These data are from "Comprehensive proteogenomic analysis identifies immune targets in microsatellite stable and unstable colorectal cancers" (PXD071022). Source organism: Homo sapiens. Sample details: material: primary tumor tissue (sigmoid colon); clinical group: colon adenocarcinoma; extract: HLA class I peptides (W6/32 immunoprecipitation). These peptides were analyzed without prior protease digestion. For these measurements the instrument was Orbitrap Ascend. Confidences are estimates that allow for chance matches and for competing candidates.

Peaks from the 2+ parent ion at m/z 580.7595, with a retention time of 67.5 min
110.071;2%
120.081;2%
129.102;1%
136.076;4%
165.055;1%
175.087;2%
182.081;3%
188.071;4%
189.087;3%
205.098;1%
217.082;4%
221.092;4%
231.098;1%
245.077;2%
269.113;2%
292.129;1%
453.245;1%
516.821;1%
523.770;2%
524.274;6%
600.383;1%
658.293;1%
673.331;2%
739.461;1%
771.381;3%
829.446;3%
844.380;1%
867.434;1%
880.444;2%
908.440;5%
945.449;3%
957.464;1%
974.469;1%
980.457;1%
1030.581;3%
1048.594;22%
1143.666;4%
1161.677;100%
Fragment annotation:
182.081  y1
269.113  y2
245.077  b2
217.082  a2
136.076  immonium Y
Best match: DEVASVYQSY 0.90
Modifications: none | Share of listed intensity explained: 7% | Bond coverage: 3 of 9 | Source protein: Mitochondrial antiviral-signaling protein (MAVS, Q7Z434) | Location: 86-95 | Neutral mass: 1159.504 Da